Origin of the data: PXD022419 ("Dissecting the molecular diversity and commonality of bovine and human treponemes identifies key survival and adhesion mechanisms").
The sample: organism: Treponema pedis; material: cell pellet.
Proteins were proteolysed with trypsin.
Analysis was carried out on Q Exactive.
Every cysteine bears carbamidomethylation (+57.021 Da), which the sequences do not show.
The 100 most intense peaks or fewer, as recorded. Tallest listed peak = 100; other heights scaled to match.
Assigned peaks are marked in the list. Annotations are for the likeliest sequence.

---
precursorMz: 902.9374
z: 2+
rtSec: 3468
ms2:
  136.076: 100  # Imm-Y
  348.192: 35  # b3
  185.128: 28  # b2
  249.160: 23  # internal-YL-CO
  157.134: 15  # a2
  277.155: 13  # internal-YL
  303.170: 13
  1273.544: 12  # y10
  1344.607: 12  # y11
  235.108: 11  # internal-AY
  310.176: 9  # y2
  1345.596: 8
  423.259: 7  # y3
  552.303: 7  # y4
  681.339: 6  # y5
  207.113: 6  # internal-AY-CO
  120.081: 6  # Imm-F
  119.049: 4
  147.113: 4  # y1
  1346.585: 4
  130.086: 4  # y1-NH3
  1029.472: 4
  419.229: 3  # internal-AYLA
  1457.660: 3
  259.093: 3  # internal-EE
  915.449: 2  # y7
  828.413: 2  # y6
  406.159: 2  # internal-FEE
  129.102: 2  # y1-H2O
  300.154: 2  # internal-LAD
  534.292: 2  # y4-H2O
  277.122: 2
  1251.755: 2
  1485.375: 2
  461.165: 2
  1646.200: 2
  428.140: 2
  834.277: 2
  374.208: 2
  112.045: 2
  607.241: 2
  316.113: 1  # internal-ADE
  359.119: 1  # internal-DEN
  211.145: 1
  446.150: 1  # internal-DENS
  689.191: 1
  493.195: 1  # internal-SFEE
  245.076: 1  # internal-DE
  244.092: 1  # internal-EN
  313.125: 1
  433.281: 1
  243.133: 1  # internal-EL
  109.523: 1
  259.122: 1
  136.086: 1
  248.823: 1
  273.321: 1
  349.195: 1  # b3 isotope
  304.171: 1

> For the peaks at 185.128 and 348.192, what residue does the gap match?
The residue mass of tyrosine (Y) is 163.063, which matches the gap of 163.064.

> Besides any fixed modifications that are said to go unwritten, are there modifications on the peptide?
The answer is no.

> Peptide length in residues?
15 residues in total.

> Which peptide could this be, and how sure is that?
IAYLADENSFEELYK
P(correct): 99%

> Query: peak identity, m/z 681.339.
Peak m/z 681.339 -> y5: the last 5 residues (EELYK), charge 1+.